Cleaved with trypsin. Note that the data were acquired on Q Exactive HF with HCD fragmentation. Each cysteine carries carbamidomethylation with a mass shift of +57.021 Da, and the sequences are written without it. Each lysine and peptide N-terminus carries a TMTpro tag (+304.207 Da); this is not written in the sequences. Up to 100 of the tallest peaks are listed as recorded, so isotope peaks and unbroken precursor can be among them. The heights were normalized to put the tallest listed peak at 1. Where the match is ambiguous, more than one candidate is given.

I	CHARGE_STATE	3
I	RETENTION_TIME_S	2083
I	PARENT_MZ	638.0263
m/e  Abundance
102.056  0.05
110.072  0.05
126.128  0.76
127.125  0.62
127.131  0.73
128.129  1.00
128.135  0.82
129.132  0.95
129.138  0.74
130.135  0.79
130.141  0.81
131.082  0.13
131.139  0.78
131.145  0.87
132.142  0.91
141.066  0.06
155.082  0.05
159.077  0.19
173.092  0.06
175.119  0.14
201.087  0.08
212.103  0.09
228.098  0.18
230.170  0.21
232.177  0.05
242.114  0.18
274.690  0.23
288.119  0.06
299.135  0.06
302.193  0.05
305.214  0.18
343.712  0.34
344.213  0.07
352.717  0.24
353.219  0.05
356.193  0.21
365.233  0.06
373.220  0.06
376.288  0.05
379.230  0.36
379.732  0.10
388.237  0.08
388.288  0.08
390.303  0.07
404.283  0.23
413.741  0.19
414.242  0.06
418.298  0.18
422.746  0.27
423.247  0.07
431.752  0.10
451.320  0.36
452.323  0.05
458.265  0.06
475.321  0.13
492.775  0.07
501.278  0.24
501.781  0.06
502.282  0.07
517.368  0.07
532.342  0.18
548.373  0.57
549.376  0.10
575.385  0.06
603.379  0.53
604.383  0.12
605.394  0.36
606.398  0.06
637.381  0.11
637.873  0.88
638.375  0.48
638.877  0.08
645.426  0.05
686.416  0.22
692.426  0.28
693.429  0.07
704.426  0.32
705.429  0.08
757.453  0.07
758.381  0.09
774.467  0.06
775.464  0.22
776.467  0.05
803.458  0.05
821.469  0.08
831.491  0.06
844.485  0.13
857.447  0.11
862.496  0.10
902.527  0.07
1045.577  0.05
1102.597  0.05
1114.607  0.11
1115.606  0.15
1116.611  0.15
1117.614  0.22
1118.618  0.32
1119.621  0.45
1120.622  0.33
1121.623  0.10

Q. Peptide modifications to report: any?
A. No, none.

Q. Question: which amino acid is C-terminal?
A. Lysine, written K.

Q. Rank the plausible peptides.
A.
1. VAGATASASAESGPK, 99%

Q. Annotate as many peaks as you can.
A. y1 at 451.320, y2 at 548.373, y2 2+ at 274.690, y3 at 605.394, y4 at 692.426, y5 at 821.469, b1 at 404.283, b2 at 475.321, b3 at 532.342, b4 at 603.379, b5 at 704.426, b6 at 775.464, b7 at 862.496, y5-H2O at 803.458, b5-H2O at 686.416, b6-H2O at 757.453, b7-H2O at 844.485, a1 at 376.288, a4 at 575.385, SGP internal at 242.114, SAE internal at 288.119, E immonium at 102.056, tag ion at 305.214, reporter at 126.128, reporter at 127.125, reporter at 127.131, reporter at 128.129, reporter at 128.135, reporter at 129.132, reporter at 129.138, reporter at 130.135, reporter at 130.141, reporter at 131.139, reporter at 131.145, reporter at 132.142, y1 13C at 452.323, y2 13C at 549.376, b4 13C at 604.383, y3 13C at 606.398, y4 13C at 693.429, b5 13C at 705.429, b6 13C at 776.467
Further peaks fit a co-eluting peptide: LVGAEGAPTR [z=2] - y1 at 175.119, y3 at 373.220, y5 at 501.278, b2 at 517.368, b4 at 645.426, y8 at 758.381, b5 at 774.467, b6 at 831.491, y9 at 857.447, b7 at 902.527